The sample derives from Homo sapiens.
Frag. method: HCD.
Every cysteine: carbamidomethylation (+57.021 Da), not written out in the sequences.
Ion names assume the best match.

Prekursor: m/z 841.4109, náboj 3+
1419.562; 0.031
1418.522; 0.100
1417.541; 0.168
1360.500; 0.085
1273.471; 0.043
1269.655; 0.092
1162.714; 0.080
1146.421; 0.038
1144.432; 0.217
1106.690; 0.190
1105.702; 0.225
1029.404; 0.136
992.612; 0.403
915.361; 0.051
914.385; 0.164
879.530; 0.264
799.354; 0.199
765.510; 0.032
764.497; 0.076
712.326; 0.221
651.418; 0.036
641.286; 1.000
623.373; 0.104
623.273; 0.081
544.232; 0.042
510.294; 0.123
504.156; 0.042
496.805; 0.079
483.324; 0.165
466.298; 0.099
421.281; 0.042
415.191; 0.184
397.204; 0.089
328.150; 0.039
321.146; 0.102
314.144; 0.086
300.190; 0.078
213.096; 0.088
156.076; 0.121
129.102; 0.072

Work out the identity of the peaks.
156.08 (y1 +H) | 213.10 (y2 +G) | 314.14 (y3 +T) | 415.19 (y4 +T) | 544.23 (y5 +E) | 641.29 (y6 +P) | 321.15 (y6++) | 712.33 (y7 +A) | 799.35 (y8 +S) | 914.39 (y9 +D) | 1029.40 (y10 +D) | 1144.43 (y11 +D) | 1273.47 (y12 +E) | 1360.50 (y13 +S) | 1417.54 (y14 +G) | 483.32 (b4) | 651.42 (b6 +PA) | 764.50 (b7 +L) | 879.53 (b8 +D) | 992.61 (b9 +L) | 496.81 (b9++) | 1105.70 (b10 +L) | 1162.71 (b11 +G) | 623.27 (y6-H2O) | 466.30 (b4-NH3) | 328.15 (internal PET) | 397.20 (internal PALD) | 623.37 (internal PALDLL)

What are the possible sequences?
1. KILQPALDLLGSEDDDSAPETTGH (99%)